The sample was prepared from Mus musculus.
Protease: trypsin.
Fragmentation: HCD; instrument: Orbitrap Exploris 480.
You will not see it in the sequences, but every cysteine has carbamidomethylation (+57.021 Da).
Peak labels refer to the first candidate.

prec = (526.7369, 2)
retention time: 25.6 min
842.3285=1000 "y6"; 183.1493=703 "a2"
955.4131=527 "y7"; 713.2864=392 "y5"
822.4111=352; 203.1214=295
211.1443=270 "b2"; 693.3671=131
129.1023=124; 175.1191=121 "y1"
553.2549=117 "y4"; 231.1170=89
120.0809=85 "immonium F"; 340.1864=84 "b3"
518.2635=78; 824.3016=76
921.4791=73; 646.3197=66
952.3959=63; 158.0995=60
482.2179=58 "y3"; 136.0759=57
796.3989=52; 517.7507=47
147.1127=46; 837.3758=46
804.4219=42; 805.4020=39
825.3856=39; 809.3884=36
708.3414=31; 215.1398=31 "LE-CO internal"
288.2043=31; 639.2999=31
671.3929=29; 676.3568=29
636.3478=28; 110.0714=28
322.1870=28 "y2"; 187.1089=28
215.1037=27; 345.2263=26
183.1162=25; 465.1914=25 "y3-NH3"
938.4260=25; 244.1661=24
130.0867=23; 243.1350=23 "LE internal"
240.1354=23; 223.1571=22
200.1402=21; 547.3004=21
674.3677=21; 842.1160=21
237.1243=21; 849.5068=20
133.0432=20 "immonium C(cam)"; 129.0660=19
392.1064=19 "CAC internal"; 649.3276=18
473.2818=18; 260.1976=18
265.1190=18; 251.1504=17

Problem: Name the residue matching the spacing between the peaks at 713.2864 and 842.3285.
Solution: Gap of 129.0421 observed, consistent with residue mass 129.0426 for glutamate (E).

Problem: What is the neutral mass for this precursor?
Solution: Mass (neutral) 1051.459 Da, computed as (m/z − 1.00728) × 2.

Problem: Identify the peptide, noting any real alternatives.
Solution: PLECACFR (confident)

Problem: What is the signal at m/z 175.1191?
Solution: The ion y1 gives the peak at m/z 175.1191; it corresponds to the last residue (R), charge 1+.

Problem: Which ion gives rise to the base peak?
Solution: The peak at m/z 842.3285 is assigned to y6, which represents the last 6 residues (ECACFR), charge 1+.